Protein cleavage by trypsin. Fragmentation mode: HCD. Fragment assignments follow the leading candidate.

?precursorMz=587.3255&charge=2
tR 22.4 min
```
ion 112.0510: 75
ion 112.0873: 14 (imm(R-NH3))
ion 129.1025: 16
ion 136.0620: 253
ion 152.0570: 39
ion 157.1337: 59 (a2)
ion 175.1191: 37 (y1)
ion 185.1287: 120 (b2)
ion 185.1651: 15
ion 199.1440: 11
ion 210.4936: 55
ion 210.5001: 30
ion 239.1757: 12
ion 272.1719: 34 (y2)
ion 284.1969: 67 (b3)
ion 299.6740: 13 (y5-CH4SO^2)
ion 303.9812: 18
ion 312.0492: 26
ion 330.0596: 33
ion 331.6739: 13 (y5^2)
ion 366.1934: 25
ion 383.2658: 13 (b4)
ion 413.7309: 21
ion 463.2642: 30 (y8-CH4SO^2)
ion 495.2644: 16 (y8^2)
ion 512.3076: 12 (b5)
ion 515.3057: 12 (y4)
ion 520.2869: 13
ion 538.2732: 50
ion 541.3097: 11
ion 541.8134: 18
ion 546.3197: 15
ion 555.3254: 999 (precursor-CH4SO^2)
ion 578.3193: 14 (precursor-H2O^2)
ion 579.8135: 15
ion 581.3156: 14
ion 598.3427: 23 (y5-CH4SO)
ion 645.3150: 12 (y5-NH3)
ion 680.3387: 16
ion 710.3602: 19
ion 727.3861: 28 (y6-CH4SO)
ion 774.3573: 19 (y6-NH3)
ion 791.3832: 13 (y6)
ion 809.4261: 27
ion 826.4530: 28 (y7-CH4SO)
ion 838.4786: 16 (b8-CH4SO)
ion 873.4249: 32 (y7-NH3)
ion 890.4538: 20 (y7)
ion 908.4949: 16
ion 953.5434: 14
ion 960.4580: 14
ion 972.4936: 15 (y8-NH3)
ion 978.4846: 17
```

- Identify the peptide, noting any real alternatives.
  ALVVEM[Oxidation]SRPR
Confidence in the match: almost certain
Close rivals: n/a